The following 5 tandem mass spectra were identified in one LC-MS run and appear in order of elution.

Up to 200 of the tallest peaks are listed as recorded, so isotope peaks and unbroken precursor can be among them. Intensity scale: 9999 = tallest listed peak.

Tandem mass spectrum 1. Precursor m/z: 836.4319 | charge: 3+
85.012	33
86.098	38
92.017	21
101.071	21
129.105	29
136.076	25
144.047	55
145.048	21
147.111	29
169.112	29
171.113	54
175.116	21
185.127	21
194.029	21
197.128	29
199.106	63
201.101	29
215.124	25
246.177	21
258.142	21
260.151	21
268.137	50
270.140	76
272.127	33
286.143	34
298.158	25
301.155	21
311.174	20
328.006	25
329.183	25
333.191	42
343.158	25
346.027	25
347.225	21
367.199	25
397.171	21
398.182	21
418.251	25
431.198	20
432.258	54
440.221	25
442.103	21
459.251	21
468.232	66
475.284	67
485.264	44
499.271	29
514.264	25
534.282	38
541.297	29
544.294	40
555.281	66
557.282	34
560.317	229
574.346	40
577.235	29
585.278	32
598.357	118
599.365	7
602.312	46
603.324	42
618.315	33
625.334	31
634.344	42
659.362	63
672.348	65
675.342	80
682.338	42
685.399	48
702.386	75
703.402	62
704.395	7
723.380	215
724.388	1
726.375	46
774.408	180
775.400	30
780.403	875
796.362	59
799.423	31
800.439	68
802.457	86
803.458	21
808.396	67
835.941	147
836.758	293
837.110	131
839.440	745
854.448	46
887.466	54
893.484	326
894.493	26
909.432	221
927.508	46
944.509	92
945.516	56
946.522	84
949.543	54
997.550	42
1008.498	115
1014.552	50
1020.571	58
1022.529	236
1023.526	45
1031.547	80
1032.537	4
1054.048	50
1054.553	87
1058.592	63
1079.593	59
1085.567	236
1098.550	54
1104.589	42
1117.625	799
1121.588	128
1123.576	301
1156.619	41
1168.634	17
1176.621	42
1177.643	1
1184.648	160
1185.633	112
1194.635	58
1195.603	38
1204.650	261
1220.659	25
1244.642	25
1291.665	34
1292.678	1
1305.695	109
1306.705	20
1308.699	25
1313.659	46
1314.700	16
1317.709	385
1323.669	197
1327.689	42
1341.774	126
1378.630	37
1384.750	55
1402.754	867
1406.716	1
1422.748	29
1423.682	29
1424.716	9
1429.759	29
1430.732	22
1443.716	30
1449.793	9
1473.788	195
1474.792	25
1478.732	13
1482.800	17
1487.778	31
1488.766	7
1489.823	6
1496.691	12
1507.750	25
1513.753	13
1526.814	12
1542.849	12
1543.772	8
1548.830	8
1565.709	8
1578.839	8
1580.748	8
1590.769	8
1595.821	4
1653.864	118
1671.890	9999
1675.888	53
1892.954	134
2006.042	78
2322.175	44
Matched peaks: y3 +GTR 333.191, y4 +V 432.258, y5 +Q 560.317, y6 +Y 723.380, y7 +G 780.403, y8 +I 893.484, y9 +E 1022.529, y10 +T 1123.576, y12 +EA 1323.669, b6 685.399, b8 +NQ 927.508, b10 +SA 1085.567, b11 +V 1184.648, b10-H2O²⁺ 534.282, immonium L/I 86.098, immonium Q 101.071, immonium Y 136.076, y6 isotope 724.388, y8 isotope 894.493, y9 isotope 1023.526
Sequences that fit: {"RQSIISNQSAVEATEIGYQVGTR": "90%"}
Modifications: none
Another precursor seems to contribute: TPAPTSPAFVEVGATVK (2+, m/z 836.45): b4 367.199, b6 555.281, y7 703.402, y9 949.543, y10 1020.571, b11 1098.550, y11 1117.625, y14 1402.754

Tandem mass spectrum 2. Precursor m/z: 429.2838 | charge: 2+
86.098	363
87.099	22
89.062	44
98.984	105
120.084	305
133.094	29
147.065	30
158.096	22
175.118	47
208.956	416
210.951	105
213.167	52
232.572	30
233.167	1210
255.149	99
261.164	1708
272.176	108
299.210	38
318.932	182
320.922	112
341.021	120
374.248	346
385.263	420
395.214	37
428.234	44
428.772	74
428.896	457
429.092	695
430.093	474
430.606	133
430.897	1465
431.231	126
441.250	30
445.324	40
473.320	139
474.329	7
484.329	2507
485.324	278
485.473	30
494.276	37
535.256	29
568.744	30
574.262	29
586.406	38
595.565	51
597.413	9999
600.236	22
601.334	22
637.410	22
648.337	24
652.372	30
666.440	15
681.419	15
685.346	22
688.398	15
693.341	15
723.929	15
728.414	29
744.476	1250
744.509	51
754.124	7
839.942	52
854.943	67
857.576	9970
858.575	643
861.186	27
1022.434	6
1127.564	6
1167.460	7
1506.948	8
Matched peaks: y1 +R 175.118, y2 +P 272.176, y3 +L 385.263, y4 +V 484.329, y5 +L 597.413, y5²⁺ 299.210, y6 +F 744.476, b2 +LF 261.164, b3 +L 374.248, b4 +V 473.320, b5 +L 586.406, y1-NH3 158.096, y2-NH3 255.149, a2 233.167, a4 445.324, p 857.576, immonium L/I 86.098, immonium F 120.084, p isotope 858.575
Sequences that fit: {"LFLVLPR": "99%"}
Modifications: none

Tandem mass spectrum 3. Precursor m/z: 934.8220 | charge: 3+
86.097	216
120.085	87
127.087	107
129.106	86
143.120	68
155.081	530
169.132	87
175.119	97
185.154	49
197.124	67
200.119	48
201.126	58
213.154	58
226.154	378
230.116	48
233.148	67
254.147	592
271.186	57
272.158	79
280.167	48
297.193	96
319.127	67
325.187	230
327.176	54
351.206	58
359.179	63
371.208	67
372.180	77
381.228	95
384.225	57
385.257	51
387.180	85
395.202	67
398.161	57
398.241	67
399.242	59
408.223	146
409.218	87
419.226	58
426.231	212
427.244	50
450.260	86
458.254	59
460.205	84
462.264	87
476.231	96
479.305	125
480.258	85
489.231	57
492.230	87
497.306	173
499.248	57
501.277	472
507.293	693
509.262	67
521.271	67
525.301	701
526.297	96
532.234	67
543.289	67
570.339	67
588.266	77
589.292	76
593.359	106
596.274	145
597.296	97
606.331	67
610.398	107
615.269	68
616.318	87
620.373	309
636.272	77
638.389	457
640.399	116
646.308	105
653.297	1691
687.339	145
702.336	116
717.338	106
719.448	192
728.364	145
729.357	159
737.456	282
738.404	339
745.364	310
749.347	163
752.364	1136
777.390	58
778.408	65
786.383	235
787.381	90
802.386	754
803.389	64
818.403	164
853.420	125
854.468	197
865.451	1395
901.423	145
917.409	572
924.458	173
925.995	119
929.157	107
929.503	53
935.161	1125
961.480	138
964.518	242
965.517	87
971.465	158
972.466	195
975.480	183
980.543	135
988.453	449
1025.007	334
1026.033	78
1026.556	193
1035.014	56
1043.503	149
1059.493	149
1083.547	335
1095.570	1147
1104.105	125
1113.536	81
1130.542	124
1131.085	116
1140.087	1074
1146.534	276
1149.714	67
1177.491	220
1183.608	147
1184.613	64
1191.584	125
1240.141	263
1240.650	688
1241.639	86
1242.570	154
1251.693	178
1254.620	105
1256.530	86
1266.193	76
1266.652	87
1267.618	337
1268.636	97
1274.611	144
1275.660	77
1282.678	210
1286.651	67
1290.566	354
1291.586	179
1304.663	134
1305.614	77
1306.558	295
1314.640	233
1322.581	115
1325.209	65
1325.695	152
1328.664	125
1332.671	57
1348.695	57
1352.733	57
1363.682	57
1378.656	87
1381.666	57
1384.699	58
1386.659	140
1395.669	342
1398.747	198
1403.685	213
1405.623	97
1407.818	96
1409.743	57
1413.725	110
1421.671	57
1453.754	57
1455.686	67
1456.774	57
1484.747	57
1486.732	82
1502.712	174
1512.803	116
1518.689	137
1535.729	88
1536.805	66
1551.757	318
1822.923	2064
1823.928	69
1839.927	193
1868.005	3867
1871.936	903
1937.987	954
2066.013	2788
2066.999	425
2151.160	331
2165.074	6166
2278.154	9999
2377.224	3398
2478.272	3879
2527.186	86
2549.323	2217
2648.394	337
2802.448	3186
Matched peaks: y1 +R 175.119, y3 +YG 395.202, y5 +SN 596.274, y6 +G 653.297, y7 +V 752.364, y8 +L 865.451, y9 +V 964.518, y10 +M 1095.570, y12 +GD 1267.618, y13 +Q 1395.669, y14 +R 1551.757, y17 +GTL 1822.923, y19 +QD 2066.013, y20 +V 2165.074, y21 +L 2278.154, y22 +V 2377.224, y23 +T 2478.272, y24 +A 2549.323, y25 +V 2648.394, b2 +GP 155.081, b3 +V 254.147, b4 +A 325.187, b5 +T 426.231, b6 +V 525.301, b7 +L 638.389, b8 +V 737.456, b10 +QD 980.543, b13 +GTL 1251.693, b14 +R 1407.818, b17²⁺ +QGD 854.468, b19 +MV 1937.987, b20²⁺ +L 1026.033, b22²⁺ +VG 1104.105, y6-NH3 636.272, y13-NH3 1378.656, y19-NH3²⁺ 1025.007, y21-NH3²⁺ 1131.085, y24-NH3²⁺ 1266.652, b5-H2O 408.223, b6-H2O 507.293, b7-H2O 620.373, b8-H2O 719.448, a2 127.087, a3 226.154, a4 297.193, a5 398.241, a6 497.306, p-NH3³⁺ 929.157, p 2802.448, internal-VAT 272.158, immonium L/I 86.097, y9 isotope 965.517, y17 isotope 1823.928, y19 isotope 2066.999
Sequences that fit: {"GPVATVLVQDGTLRQGDMVLVGSNYGR": "99%"}
Modifications: none

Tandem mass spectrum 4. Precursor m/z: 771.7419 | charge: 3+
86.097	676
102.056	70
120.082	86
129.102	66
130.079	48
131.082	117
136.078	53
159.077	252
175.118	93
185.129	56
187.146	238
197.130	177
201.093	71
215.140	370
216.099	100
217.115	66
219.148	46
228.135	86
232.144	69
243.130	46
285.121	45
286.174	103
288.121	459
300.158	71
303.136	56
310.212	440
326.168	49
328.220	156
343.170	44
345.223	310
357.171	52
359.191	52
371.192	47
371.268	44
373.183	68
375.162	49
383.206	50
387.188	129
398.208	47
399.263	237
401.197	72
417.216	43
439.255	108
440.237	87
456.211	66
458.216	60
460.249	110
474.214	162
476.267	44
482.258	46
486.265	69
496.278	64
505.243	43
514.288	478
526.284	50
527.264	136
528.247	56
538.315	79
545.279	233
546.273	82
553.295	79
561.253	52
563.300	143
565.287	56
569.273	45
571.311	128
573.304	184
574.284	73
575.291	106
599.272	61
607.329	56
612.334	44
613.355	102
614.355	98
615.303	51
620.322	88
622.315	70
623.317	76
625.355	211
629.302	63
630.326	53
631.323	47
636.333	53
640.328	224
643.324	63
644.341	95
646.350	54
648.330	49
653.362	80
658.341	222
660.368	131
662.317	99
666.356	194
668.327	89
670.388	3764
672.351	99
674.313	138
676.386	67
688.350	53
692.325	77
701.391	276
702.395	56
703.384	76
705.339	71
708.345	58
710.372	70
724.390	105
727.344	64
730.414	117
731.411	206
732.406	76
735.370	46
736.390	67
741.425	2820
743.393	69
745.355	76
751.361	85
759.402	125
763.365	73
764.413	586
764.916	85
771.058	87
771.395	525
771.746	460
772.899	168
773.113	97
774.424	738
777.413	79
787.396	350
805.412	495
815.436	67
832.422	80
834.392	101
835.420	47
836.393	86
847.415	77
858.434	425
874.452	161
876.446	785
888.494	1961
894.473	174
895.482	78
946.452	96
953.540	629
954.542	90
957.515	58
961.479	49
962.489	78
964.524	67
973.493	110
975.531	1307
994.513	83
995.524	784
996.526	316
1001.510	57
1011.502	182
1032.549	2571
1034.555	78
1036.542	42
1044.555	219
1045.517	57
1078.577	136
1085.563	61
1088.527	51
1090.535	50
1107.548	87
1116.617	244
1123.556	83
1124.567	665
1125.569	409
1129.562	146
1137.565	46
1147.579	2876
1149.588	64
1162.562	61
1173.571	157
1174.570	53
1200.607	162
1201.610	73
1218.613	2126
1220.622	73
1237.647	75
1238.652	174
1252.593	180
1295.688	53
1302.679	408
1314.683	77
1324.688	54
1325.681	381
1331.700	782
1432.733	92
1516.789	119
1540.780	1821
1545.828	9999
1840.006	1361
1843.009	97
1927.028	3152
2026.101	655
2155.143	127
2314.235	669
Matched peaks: y6 613.355, y9 +PDK 953.540, y10 +Y 1116.617, y11 +W 1302.679, y12²⁺ +V 701.391, y13 +D 1516.789, y14²⁺ +L 815.436, y16 +PL 1840.006, y17 +S 1927.028, y18 +V 2026.101, y19 +E 2155.143, b2 +SA 159.077, b3 +E 288.121, b4 +V 387.188, b5 +S 474.214, y1-H2O 129.102, y11-NH3²⁺ 643.324, b5-H2O 456.211, b7-H2O 666.356, b9-H2O 894.473, a2 131.082, a4 359.191, p³⁺ 771.746, immonium L/I 86.097, immonium E 102.056, immonium Y 136.078, b9-H2O isotope 895.482, y9 isotope 954.542
Sequences that fit: {"SAEVSPLLDVWYPDKPINAAK": "99%"}
Modifications: none

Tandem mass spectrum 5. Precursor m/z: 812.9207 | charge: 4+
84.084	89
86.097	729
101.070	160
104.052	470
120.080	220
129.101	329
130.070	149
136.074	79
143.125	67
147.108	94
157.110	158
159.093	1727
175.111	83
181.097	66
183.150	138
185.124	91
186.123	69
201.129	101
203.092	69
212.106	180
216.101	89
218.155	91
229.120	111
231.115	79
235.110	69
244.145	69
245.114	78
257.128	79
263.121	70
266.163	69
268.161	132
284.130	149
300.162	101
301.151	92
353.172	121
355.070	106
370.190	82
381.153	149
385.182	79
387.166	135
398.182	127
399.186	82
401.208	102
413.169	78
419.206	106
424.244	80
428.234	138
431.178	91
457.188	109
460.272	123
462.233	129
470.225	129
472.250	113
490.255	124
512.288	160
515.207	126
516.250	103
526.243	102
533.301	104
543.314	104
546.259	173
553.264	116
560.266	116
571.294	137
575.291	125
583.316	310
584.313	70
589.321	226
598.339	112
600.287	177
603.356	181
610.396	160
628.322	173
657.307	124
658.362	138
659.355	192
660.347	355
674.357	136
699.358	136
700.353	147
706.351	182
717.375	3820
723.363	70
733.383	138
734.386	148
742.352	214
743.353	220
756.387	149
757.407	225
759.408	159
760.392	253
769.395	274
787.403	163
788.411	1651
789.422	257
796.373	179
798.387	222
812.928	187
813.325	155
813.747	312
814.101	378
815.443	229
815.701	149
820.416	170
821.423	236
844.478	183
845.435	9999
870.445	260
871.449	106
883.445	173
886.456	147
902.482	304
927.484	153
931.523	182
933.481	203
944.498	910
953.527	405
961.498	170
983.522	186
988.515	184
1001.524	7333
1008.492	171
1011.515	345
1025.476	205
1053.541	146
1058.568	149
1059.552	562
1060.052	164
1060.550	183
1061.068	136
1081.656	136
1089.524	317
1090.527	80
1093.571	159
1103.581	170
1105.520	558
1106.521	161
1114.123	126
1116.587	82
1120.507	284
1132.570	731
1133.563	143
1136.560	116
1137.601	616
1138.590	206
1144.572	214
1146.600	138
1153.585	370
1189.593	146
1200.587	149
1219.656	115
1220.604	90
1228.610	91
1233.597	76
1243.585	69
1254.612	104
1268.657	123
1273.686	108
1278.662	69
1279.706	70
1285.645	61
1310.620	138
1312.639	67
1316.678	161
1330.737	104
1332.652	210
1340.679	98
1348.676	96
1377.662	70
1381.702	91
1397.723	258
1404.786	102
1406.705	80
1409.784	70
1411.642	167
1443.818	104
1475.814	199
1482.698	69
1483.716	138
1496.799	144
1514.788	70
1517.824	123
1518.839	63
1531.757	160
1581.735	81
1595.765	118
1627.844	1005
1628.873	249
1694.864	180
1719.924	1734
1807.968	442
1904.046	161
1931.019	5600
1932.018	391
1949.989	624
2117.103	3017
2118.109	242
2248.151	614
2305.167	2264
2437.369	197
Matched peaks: y4 460.272, y5 +E 589.321, y6 +A 660.347, y7 +G 717.375, y8 +A 788.411, y9 +G 845.435, y10 +V 944.498, y11 +G 1001.524, y12 +M 1132.570, b7 742.352, b8 +K 870.445, b9 +G 927.484, b11 +PL 1137.601, b14 +PGL 1404.786, b15 +L 1517.824, b17 +MA 1719.924, b19 +PN 1931.019, b20 +W 2117.103, b21 +M 2248.151, b22 +G 2305.167, y1-H2O 129.101, y7-H2O 699.358, y7-NH3 700.353, y11-H2O 983.522, b13-H2O 1273.686, b22-NH3²⁺ 1144.572, internal-KG 186.123, internal-HK 266.163, internal-PNW 398.182, internal-PGLLM 512.288, immonium L/I 86.097, immonium M 104.052, immonium F 120.080, immonium W 159.093, y8 isotope 789.422, b8 isotope 871.449, b15 isotope 1518.839, b19 isotope 1932.018, b20 isotope 2118.109
Sequences that fit: {"LAFDASHKGPLPGLLMAPNWMGVGAGAEEIAK": "90%"}
Modifications: none
Another precursor seems to contribute: FSALALAAVLATGC[+57.0215]SSVSKETEAR (3+, m/z 813.76): y6 733.383, y7 820.416, y13 1411.642, y15 1595.765, y19 1949.989

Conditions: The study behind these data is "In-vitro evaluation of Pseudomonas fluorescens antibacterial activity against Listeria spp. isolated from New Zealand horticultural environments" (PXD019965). The sample originates from Pseudomonas fluorescens. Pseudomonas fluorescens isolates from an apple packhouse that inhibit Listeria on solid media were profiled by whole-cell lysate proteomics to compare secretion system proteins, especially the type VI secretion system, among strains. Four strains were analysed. Cultures grown 24 h in BHI broth, pelleted; whole-cell lysates urea-denatured, cysteines alkylated with iodoacetamide, trypsin digested; nanoLC-MS/MS on TripleTOF 6600 with information-dependent acquisition, ProteinPilot search against UniProt P. fluorescens. Conditions of this sample: material: cells; medium: BHI broth; time: 24 h growth; extract: whole-cell lysate, tryptic digest. Enzyme: trypsin. Mass spectrometer used: TripleTOF 6600.